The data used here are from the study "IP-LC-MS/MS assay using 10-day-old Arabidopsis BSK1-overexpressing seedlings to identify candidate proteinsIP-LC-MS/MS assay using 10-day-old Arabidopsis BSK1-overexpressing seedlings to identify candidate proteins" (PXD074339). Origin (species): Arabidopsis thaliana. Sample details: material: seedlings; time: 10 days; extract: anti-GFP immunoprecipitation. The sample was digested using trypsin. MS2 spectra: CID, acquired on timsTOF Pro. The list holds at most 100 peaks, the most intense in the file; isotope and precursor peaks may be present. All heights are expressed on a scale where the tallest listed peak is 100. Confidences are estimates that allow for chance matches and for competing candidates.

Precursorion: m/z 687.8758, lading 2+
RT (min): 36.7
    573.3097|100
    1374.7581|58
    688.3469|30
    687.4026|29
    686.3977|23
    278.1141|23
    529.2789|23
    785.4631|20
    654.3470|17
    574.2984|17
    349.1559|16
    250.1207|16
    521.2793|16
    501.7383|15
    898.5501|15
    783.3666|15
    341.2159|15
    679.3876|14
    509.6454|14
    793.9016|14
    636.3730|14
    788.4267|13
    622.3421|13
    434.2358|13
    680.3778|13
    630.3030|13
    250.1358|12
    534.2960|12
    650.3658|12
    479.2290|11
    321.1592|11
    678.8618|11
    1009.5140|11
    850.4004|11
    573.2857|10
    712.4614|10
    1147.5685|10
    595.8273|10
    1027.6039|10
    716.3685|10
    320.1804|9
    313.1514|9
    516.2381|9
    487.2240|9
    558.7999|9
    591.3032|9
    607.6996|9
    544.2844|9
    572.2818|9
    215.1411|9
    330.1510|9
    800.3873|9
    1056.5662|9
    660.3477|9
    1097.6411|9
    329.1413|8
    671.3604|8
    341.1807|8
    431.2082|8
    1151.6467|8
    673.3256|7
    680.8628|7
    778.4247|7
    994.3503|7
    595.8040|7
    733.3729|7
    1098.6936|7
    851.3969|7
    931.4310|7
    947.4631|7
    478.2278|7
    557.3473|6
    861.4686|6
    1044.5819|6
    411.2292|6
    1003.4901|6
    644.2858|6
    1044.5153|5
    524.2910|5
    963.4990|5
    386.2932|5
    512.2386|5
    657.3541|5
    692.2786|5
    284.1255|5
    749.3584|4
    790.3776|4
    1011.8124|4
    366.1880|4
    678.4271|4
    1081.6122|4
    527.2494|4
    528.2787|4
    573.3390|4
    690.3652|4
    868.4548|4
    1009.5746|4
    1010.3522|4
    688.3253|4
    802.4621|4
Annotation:
573.3097 y7
785.4631 y9 +VI
898.5501 y10 +L
1097.6411 y12 +AQ
278.1141 b2 +[+57.0215]-GY
349.1559 b3 +A
802.4621 b7
1009.5746 y11-NH3
622.3421 y13-NH3^2+
671.3604 b6-H2O
250.1207 a2
321.1592 a3
1374.7581 parent
Possible identities:
#1 [+57.0215]-GYAQLVIGPAGSGK (confidence 0.30)
Neutral mass: 1373.737 Da